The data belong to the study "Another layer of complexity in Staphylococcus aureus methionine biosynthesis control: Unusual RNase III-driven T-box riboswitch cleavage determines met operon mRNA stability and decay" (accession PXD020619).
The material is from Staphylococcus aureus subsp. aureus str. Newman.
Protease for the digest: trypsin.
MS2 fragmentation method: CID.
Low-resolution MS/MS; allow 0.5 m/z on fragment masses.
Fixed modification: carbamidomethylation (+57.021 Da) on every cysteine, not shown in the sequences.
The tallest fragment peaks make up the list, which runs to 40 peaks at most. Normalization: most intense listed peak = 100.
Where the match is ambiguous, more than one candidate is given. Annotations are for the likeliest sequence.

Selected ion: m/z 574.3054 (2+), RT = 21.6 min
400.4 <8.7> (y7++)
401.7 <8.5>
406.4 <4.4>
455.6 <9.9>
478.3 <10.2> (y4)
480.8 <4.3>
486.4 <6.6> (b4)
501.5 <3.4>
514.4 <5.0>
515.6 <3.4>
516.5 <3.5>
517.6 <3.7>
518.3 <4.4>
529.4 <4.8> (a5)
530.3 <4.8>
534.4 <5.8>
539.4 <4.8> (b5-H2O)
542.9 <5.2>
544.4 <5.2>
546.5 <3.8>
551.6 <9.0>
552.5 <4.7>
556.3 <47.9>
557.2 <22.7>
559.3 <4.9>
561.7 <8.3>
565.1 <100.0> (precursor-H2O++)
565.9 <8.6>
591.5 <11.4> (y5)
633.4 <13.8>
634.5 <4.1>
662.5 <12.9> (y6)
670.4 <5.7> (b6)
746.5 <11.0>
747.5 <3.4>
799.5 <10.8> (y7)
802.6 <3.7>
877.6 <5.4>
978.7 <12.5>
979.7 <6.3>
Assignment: GYQHAIGHVR(+10) 45%